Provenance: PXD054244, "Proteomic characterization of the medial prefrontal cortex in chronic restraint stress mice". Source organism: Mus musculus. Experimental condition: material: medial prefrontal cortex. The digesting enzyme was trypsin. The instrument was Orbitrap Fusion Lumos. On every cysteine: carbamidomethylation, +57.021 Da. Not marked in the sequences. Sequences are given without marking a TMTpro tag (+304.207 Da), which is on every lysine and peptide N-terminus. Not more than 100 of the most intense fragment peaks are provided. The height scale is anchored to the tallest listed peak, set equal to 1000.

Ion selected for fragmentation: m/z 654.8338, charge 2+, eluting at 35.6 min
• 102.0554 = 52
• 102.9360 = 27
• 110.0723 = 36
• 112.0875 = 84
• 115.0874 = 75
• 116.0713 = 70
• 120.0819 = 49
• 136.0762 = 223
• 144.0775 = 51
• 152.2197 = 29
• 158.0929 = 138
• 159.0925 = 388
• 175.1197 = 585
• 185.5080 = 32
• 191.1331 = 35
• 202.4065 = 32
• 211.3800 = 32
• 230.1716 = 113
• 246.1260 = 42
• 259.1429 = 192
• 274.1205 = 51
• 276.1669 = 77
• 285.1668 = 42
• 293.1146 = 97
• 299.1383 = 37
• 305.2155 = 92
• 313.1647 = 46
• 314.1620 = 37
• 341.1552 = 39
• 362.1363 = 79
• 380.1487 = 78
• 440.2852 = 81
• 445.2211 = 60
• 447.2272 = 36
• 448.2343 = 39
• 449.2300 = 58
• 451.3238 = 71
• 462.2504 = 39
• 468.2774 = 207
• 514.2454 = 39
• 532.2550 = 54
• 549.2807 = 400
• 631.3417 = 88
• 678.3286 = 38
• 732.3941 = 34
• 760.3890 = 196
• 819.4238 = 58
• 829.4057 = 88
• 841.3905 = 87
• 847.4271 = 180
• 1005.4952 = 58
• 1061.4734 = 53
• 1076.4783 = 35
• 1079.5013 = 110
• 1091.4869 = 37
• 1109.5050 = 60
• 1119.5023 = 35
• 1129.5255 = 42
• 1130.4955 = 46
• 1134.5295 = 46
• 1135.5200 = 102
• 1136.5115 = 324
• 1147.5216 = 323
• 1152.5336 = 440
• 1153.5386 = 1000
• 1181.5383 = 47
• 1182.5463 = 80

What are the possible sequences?
YYESWTR [0.99]

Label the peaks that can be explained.
102.06: immonium E
112.09: immonium R-NH3
136.08: immonium Y
158.09: y1-NH3
159.09: immonium W
175.12: y1
246.13: internal SW-CO
259.14: y2-NH3
274.12: internal SW
276.17: y2
293.11: internal YE
305.22: whole tag
362.14: internal YES-H2O
380.15: internal YES
440.29: a1
445.22: y3-NH3
462.25: y3
468.28: b1
532.26: y4-NH3
549.28: y4
631.34: b2
678.33: y5
732.39: a3
760.39: b3
819.42: a4
829.41: b4-H2O
841.39: y6
847.43: b4
1134.53: b6

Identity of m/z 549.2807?
The peak at m/z 549.2807 belongs to y4, i.e. the last 4 residues (SWTR), charge 1+.

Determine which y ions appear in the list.
y1, y2, y3, y4, y5 and y6.

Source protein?
Brain and acute leukemia cytoplasmic protein (Baalc, Q8VHV1), residues 15 to 21.

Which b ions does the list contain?
b1, b2, b3, b4 and b6.